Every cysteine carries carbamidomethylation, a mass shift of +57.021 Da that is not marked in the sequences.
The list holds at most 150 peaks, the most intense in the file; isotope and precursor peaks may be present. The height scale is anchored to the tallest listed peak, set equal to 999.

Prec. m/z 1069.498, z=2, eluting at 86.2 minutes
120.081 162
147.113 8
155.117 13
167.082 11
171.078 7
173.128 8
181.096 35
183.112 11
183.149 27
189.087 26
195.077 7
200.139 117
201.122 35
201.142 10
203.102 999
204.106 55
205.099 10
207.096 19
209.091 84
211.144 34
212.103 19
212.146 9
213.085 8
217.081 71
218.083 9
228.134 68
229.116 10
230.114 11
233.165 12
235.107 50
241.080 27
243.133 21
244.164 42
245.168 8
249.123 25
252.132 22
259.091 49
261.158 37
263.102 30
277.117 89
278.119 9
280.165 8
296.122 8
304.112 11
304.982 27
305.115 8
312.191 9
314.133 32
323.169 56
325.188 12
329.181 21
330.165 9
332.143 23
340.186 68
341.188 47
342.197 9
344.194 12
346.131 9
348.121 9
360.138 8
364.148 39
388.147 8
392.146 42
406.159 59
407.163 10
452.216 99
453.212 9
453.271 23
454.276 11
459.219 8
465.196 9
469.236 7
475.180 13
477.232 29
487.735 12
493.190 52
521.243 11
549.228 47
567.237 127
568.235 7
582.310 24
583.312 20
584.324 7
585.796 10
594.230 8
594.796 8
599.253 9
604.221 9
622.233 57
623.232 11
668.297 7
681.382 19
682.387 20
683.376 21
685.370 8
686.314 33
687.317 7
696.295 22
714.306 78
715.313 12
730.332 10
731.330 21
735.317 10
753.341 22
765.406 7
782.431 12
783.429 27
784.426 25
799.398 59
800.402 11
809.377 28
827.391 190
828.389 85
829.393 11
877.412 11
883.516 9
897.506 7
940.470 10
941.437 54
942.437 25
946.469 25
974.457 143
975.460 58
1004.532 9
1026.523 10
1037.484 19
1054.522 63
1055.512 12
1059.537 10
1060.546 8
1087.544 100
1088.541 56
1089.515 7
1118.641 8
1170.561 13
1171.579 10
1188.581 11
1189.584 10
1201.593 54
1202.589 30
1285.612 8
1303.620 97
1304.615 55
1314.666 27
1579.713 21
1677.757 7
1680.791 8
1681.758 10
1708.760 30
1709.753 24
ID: NIPPGAEDFIFITDFEEPS
Assignment confidence: 0.90
Molecular formula: C99H140N20O33; Calculated monoisotopic mass: 2136.9892 Da; Intensity explained: 44%; Source protein: Homeobox protein Rhox13 (Rhox13, F6YCR7); Location: 214-232; Precursor neutral mass: 2136.981 Da
Matched peaks: F immonium = 120.081; a2 = 200.139; a2 iso1 = 201.142; y2 = 203.102; y2 iso1 = 204.106; b2 = 228.134; PPG internal = 252.132; y3-H2O = 314.133; PPGA internal = 323.169; b3 = 325.188; ITD internal = 330.165; y3 = 332.143; TDF internal = 364.148; FEE-H2O internal = 388.147; EDF internal = 392.146; FEE internal = 406.159; FEE internal iso1 = 407.163; PPGAE internal = 452.216; FITD internal = 477.232; TDFE internal = 493.190; PPGAED internal = 567.237; PPGAED internal iso1 = 568.235; b9 = 941.437; b9 iso1 = 942.437; a10 = 1026.523; b10-NH3 = 1037.484; b10 = 1054.522; b11 = 1201.593; b11 iso1 = 1202.589; b12 = 1314.666

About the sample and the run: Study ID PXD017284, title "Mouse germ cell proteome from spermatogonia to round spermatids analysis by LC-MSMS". organism=Mus musculus. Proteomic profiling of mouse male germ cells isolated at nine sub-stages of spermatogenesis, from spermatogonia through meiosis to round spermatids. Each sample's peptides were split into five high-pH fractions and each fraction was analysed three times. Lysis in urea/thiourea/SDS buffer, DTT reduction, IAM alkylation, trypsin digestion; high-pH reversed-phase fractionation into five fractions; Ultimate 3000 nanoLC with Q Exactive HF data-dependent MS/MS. Conditions of this sample: material: male germ cells; fraction: fraction 1. Enzyme: trypsin. Fragmentation by HCD; spectra measured on Q Exactive HF.